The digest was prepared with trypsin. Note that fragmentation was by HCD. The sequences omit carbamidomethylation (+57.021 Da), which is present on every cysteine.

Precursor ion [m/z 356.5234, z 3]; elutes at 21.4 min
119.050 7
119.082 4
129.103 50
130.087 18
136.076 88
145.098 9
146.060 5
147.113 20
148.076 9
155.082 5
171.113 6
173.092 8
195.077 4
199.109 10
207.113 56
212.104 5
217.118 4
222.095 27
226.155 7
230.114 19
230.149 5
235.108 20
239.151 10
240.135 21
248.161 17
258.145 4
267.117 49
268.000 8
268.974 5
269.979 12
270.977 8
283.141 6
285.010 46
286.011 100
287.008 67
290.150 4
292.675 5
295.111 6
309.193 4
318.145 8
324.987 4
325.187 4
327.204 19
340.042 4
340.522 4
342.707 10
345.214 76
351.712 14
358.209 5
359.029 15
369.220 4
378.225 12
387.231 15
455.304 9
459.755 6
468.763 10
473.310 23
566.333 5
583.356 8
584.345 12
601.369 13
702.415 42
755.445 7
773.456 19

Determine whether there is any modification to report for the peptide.
Negative.

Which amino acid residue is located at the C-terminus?
The residue is lysine (K).

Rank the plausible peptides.
1) MYATQKPTK (confidence 99%)

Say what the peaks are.
y1-H2O (129.103), y1-NH3 (130.087), Y immonium (136.076), AT-CO internal (145.098), y1 (147.113), AT-H2O internal (155.082), PT-CO internal (171.113), AT internal (173.092), PT internal (199.109), YA-CO internal (207.113), TQ-H2O internal (212.104), KP internal (226.155), TQ internal (230.114), y2-H2O (230.149), YA internal (235.108), y2 (248.161), a2 (267.117), y5-NH3++ (292.675), b2 (295.111), y3-H2O (327.204), y6-H2O++ (342.707), y3 (345.214), y6++ (351.712), TQK internal (358.209), y7-H2O++ (378.225), y7++ (387.231), y4-H2O (455.304), y8-H2O++ (459.755), y8++ (468.763), y4 (473.310), y5-H2O (583.356), y5-NH3 (584.345), y5 (601.369), y6 (702.415), y7-H2O (755.445), y7 (773.456)

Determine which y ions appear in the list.
y1, y2, y3, y4, y5, y6, y7 and y8.

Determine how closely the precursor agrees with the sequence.
The calculated m/z is 356.5233, so the error is +0.2 ppm.

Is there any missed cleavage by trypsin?
Missed cleavages: none.

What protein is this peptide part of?
Chromaffin granule amine transporter (SLC18A1, P54219), residues 501 to 509.